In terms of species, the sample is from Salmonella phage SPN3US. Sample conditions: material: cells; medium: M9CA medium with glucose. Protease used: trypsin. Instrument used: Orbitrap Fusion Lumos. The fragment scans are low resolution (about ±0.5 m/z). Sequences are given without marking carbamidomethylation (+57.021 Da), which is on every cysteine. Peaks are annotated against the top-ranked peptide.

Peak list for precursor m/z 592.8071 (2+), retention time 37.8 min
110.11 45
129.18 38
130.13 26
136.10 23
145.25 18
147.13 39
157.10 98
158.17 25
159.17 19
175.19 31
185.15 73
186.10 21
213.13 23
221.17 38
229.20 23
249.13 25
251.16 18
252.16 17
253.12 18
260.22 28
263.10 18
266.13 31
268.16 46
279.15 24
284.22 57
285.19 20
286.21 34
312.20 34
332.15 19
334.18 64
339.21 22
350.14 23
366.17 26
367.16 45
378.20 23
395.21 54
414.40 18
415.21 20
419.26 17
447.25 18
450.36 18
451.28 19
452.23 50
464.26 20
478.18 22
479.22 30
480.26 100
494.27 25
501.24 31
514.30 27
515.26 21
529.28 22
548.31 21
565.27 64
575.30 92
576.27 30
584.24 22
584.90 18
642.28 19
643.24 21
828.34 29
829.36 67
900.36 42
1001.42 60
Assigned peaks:
m/z 110.11: imm H
m/z 129.18: y1-H2O
m/z 147.13: y1
m/z 157.10: a2
m/z 185.15: b2
m/z 266.13: y2-H2O
m/z 268.16: b3-H2O
m/z 284.22: y2
m/z 286.21: b3
m/z 339.21: b4-H2O
m/z 450.36: y7^2
m/z 501.24: y8^2
m/z 514.30: y4
m/z 642.28: y5
m/z 828.34: y6
Proposed peptide: ALTAWQTEHK - 0.99
Error: +0.9 ppm; Share of listed intensity explained: 29%; Backbone bonds with an ion: 7 of 9; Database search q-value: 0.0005; Measured neutral mass: 1183.600 Da; Order not fixed by the main ion series: A1-L2, T7-E8